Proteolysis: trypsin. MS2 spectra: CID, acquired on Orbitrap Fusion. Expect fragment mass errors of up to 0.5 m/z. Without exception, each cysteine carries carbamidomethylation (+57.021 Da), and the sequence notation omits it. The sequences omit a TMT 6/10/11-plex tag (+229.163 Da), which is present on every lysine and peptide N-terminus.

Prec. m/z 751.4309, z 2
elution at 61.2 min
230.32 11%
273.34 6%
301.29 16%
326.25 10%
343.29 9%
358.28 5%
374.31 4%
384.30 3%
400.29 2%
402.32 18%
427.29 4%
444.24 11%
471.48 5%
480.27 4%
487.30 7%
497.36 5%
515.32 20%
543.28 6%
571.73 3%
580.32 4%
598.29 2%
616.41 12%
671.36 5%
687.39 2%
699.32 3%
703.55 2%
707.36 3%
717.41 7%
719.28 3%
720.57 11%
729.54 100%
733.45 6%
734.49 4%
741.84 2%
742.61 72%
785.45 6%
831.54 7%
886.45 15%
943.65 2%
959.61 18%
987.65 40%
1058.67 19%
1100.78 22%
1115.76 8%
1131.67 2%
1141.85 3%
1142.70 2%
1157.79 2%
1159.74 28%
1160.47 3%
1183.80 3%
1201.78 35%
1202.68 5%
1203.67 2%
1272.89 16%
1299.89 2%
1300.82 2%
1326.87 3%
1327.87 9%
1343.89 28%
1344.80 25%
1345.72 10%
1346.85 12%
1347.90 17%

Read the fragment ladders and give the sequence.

The precursor ion at m/z 751.4309 carries charge 2+, so its neutral mass is 1500.847 Da.

y fragments, read from the C-terminus, starting with one water and one proton (19.018):
y? 343.29: +324.27 = residues left unassigned
y? 444.24: +100.95 = T
y? 543.28: +99.04 = V
y? 671.36: +128.08 = Q
y? 785.45: +114.09 = N
y? 886.45: +101.00 = T
y? 987.65: +101.20 = T
y? 1100.78: +113.13 = L/I
y? 1201.78: +101.00 = T
The whole peptide (MH+) lies 300.07 above the last y ion, matching A with the terminal +229.16

b fragments, read from the N-terminus, starting with one proton (1.007):
b1 301.29: +300.28 = A with the terminal +229.16
b2 402.32: +101.03 = T
b3 515.32: +113.00 = L/I
b4 616.41: +101.09 = T
b5 717.41: +101.00 = T
b6 831.54: +114.13 = N
b7 959.61: +128.07 = Q
b8 1058.67: +99.06 = V
b9 1159.74: +101.07 = T
b11 1327.87: +168.13 = a mass that would fit A + P
Subtracting water and the last b ion from MH+: 155.97 = R

That gives ATLTTNQVT(168.13 Da)R; these steps do not settle the rest. I and L are not distinguished.

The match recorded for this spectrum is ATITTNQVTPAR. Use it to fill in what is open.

PA weighs 168.090, for the gap of 168.13.
Total: 1500.846 Da calculated, 1500.847 Da from the precursor.

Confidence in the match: 99%
Peak labels:
- 343.29: y3
- 444.24: y4
- 543.28: y5
- 671.36: y6
- 785.45: y7
- 886.45: y8
- 987.65: y9
- 1100.78: y10
- 1201.78: y11
- 301.29: b1
- 402.32: b2
- 515.32: b3
- 616.41: b4
- 717.41: b5
- 831.54: b6
- 959.61: b7
- 1058.67: b8
- 1159.74: b9
- 1327.87: b11
- 326.25: y3-NH3
- 427.29: y4-NH3
- 1183.80: y11-H2O
- 384.30: b2-H2O
- 497.36: b3-H2O
- 1141.85: b9-H2O
- 273.34: a1
- 374.31: a2
- 487.30: a3
- 1131.67: a9
- 1299.89: a11
- 742.61: prec-H2O++
- 1202.68: y11 13C